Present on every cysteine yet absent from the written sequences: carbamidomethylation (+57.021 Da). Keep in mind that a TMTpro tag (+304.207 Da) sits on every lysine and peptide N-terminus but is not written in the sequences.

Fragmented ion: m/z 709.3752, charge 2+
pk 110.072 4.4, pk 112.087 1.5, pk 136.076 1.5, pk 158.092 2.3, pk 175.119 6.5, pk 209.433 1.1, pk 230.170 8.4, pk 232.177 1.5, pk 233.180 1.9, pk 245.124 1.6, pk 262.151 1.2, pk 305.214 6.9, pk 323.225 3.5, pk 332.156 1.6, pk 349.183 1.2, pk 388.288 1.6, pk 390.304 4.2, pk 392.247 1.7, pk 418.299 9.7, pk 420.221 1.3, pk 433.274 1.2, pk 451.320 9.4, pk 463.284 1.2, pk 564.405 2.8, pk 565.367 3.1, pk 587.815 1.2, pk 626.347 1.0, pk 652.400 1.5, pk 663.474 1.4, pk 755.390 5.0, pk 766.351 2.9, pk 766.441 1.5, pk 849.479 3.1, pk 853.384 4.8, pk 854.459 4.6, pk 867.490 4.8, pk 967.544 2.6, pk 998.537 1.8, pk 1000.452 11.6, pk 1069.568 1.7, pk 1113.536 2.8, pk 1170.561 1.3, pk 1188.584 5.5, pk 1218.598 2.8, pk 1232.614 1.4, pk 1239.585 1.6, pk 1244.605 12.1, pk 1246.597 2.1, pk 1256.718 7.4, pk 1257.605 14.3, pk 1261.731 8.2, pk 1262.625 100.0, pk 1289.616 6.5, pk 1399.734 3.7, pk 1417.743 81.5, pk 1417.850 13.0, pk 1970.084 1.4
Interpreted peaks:
y1 +R 175.119
y2 +S 262.151
y3 +S 349.183
y4 +A 420.221
y8 766.351
y9 +S 853.384
y10 +F 1000.452
b1 +L 418.299
b2 +F 565.367
b3 +S 652.400
b5 +GG 766.441
b6 +T 867.490
b7 +M 998.537
b8 +A 1069.568
y1-NH3 158.092
y2-NH3 245.124
y3-NH3 332.156
b6-H2O 849.479
a1 390.304
p 1417.743
imm R-NH3 112.087
tag ion 305.214
Peptide: LFSGGTMASSR, firm
PTMs: only the fixed ones
Elemental formula: C54[13C]7H101N15[15N]2O19S
Mass error: +0.2 ppm
Protein: Mitochondrial dicarboxylate carrier-like (LOC103050290, A0A9F2RFK1)
Protein positions: 117-127

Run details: Derived from Python bivittatus. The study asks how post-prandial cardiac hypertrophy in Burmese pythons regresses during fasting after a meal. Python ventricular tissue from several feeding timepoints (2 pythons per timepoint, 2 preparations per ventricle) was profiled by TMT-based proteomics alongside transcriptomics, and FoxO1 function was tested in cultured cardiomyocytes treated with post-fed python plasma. Sample details: material: heart ventricle tissue; mixed: pooled feeding timepoints (TMT multiplex). The digesting enzyme was trypsin. The spectra were recorded on Q Exactive HF-X. The peak lists were processed by MaxQuant, which moves fragments of known charge to their 1+ m/z.